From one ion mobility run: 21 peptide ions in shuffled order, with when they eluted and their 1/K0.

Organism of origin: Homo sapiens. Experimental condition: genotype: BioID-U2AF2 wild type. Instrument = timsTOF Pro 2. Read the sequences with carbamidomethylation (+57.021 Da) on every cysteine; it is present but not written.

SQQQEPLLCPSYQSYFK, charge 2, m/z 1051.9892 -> 1/K0 1.197, RT 74.6 min
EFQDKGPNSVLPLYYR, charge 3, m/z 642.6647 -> 1/K0 0.904, RT 68.3 min
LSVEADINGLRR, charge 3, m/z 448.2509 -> 1/K0 0.791, RT 55.6 min
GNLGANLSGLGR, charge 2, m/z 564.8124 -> 1/K0 0.929, RT 54.8 min
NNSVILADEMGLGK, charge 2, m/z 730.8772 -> 1/K0 1.024, RT 68.6 min
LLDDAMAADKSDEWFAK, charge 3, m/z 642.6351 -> 1/K0 0.905, RT 71.8 min
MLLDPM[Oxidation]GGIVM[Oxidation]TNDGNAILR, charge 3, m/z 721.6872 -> 1/K0 0.968, RT 80.6 min
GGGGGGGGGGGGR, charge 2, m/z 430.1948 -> 1/K0 0.739, RT 6.9 min
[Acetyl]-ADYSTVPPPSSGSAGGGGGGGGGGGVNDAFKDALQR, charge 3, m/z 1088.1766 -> 1/K0 1.104, RT 72.3 min
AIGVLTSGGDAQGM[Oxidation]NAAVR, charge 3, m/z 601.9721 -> 1/K0 0.925, RT 52.6 min
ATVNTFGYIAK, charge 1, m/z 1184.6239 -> 1/K0 1.422, RT 56.5 min
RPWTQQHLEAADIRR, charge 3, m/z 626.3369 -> 1/K0 0.942, RT 36.6 min
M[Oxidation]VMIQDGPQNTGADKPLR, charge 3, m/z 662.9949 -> 1/K0 0.958, RT 45.3 min
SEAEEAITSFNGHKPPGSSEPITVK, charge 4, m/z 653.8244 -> 1/K0 0.943, RT 57.4 min
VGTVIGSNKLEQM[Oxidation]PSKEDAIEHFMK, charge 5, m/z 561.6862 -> 1/K0 0.894, RT 59.2 min
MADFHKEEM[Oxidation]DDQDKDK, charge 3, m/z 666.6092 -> 1/K0 0.918, RT 25.5 min
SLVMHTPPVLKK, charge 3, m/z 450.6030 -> 1/K0 0.769, RT 43.7 min
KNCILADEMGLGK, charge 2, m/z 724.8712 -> 1/K0 1.042, RT 66.5 min
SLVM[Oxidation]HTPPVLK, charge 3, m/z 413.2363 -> 1/K0 0.783, RT 44.2 min
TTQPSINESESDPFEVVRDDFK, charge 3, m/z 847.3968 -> 1/K0 1.009, RT 78.7 min
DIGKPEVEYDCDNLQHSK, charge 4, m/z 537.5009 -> 1/K0 0.887, RT 45.2 min